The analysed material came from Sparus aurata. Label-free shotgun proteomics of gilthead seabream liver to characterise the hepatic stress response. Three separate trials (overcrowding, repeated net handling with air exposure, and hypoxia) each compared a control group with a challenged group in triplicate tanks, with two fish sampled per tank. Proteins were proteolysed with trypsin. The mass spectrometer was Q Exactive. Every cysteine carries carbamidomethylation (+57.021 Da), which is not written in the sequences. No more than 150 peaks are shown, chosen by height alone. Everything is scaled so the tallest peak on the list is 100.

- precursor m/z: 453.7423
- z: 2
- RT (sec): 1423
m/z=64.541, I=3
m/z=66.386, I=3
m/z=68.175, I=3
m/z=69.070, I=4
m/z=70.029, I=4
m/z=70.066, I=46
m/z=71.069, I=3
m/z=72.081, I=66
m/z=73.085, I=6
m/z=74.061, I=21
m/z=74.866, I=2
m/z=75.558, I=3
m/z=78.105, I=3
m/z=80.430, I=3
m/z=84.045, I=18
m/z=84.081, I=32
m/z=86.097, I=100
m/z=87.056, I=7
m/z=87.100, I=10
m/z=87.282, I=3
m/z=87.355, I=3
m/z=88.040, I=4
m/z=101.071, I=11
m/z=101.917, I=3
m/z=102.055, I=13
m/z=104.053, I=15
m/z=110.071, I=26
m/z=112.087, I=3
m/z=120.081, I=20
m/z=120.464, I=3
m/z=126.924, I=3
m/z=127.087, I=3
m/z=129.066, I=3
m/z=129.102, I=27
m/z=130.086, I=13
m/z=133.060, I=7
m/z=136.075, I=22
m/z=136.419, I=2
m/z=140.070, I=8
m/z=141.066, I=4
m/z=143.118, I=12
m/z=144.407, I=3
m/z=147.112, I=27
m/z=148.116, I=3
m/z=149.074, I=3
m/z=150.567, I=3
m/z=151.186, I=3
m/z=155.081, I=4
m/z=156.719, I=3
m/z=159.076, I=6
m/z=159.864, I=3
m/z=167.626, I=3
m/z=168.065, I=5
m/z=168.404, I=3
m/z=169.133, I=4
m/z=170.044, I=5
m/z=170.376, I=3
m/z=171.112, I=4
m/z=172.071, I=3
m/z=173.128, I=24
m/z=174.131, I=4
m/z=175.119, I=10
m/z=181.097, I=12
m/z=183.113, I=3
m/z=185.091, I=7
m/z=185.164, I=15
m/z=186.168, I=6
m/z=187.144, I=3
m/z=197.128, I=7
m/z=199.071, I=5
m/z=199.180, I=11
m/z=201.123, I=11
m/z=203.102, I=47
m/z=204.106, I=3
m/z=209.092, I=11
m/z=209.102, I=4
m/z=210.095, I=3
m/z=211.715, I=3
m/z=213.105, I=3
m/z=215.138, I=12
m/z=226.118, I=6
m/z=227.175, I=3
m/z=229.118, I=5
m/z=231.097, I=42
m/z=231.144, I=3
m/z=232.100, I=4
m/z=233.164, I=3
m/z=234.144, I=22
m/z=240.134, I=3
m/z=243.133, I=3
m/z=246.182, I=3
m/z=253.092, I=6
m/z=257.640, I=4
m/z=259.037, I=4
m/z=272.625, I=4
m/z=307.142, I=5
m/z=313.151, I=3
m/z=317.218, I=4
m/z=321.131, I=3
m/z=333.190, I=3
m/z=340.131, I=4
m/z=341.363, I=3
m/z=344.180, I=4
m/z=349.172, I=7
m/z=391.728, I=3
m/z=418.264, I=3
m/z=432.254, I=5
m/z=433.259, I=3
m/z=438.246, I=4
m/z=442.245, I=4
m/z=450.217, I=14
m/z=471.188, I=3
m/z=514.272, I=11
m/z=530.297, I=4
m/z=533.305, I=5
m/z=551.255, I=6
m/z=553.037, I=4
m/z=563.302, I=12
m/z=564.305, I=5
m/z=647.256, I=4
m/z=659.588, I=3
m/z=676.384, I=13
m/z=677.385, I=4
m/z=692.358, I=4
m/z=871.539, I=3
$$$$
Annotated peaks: 74.061 is a1, 84.045 is E-H2O immonium, 84.081 is K-NH3 immonium, 86.097 is L/I immonium, 87.100 is L/I immonium 13C, 88.040 is D immonium, 102.055 is E immonium, 129.102 is y1-H2O, 130.086 is y1-NH3, 147.112 is y1, 148.116 is y1 13C, 203.102 is a2, 204.106 is a2 13C, 231.097 is b2, 232.100 is b2 13C, 234.144 is y2, 344.180 is b3, 349.172 is y3, 450.217 is y4, 563.302 is y5, 564.305 is y5 13C, 676.384 is y6, 677.385 is y6 13C
Shortlist:
- TEIITDSK, high
Modifications: none
Theoretical neutral mass: 905.4706 Da
Precursor mass error: -0.6 ppm
Intensity explained: 40%
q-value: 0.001
Order not shown by the fragments: T1-E2